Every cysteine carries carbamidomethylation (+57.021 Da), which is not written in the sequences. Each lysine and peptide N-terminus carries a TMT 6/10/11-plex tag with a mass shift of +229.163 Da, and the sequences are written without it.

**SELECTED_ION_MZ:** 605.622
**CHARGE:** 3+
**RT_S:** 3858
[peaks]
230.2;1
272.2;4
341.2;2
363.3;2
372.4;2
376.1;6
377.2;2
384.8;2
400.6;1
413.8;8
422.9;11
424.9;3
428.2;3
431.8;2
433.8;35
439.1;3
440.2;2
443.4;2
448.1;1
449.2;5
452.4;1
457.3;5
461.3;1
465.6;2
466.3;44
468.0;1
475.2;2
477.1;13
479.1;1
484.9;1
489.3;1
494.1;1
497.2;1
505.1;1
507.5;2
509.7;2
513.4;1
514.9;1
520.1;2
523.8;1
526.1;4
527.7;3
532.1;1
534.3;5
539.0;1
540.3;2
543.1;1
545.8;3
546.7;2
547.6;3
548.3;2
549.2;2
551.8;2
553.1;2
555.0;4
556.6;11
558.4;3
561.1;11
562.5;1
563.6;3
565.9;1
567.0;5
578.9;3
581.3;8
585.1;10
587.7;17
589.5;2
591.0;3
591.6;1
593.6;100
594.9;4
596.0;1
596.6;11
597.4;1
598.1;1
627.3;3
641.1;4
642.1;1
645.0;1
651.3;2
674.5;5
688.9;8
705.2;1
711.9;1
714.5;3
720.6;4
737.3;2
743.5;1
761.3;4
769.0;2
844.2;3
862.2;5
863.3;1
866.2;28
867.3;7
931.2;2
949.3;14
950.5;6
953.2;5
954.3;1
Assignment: PLFSSTSPQDSS[Phospho]PR
ID confidence: confident, 98%
Mods: phosphorylation on S12
Formula: C72[13C]4H121N19[15N]O29P
Calculated monoisotopic mass: 1813.8450 Da
Backbone bonds with an ion: 6 of 13
Observed mass: 1813.844 Da
Order not fixed by the main ion series: P1-S5, P8-Q9, S12-R14
Identified fragments: y7++ = 433.8, y3 = 439.1, b7-H2O++ = 466.3, b7++ = 475.2, y8++ = 477.1, y4 = 526.1, y9++ = 527.7, b9++ = 587.7, y5 = 641.1, y5 isotope = 642.1, b11++ = 688.9, b5 = 761.3, b6 = 862.2, b6 isotope = 863.3, y7 = 866.2, y7 isotope = 867.3, b7 = 949.3, b7 isotope = 950.5, y8 = 953.2, y8 isotope = 954.3

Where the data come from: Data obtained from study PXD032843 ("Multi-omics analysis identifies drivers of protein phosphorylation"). Organism(s): Mus musculus. The study asks which genetic factors drive protein phosphorylation across genetically diverse mice. Heart, kidney and liver from one male and one female mouse of each of 58 Collaborative Cross strains were profiled for proteins, phosphopeptides and transcripts. Phosphorylation QTL were mapped and mediation analysis identified kinases and other regulators. Each run is a TMT multiplex of many mice. Digested with trypsin. Fragmented by CID. Expect fragment mass errors of up to 0.5 m/z.